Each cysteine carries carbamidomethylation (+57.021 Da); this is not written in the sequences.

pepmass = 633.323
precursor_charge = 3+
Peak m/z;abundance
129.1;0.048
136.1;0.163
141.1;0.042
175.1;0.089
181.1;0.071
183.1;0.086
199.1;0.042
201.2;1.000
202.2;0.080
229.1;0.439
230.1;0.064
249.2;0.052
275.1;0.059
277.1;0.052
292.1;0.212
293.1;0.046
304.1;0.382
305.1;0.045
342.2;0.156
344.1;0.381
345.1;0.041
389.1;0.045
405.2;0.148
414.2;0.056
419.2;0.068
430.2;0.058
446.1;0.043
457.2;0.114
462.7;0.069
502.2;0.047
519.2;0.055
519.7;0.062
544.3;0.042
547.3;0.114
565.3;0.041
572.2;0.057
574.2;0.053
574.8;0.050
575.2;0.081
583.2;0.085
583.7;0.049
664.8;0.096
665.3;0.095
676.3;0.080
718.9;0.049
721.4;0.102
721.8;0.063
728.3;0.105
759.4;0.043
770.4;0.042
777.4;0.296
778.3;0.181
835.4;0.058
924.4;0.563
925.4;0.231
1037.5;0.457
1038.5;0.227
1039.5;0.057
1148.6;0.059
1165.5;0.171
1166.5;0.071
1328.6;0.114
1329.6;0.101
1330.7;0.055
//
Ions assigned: 175.1 -> y1 +R, 304.1 -> y2 +E, 419.2 -> y3 +D, 547.3 -> y4 +K, 676.3 -> y5 +E, 777.4 -> y6 +T, 924.4 -> y7 +F, 462.7 -> y7²⁺, 1037.5 -> y8 +I, 519.7 -> y8²⁺, 1165.5 -> y9 +Q, 583.2 -> y9²⁺, 1328.6 -> y10 +Y, 664.8 -> y10²⁺, 721.4 -> y11²⁺ +I, 835.4 -> y13²⁺ +DL, 229.1 -> b2 +DL, 344.1 -> b3 +D, 457.2 -> b4 +L, 759.4 -> y6-H2O, 1148.6 -> y9-NH3, 574.2 -> y9-H2O²⁺, 201.2 -> a2, 136.1 -> Imm-Y, 778.3 -> y6 isotope, 925.4 -> y7 isotope, 1038.5 -> y8 isotope, 1166.5 -> y9 isotope, 1329.6 -> y10 isotope
Interpretation: DLDLIYQIFTEKDER
ID confidence: 99%
Modifications: none | Chemical formula: C85H132N20O29 | Calculated monoisotopic mass: 1896.9469 Da | Matched intensity: 72% | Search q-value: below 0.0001 | Source protein: site-specific DNA-methyltransferase (adenine-specific) (Tery_4473, Q10WB4) | Organism: Trichodesmium erythraeum | Observed mass: 1896.947 Da | Residues the ladder does not order: D1-L2

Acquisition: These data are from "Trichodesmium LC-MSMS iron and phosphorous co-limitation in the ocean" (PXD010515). Sample source (organism): Trichodesmium erythraeum IMS101. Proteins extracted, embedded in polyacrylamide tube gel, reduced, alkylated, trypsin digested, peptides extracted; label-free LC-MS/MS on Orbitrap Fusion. Experimental condition: strain: IMS101. Proteins were digested with trypsin. The mass spectrometer used for acquisition was Orbitrap Fusion. The fragment scans are low resolution (about ±0.5 m/z).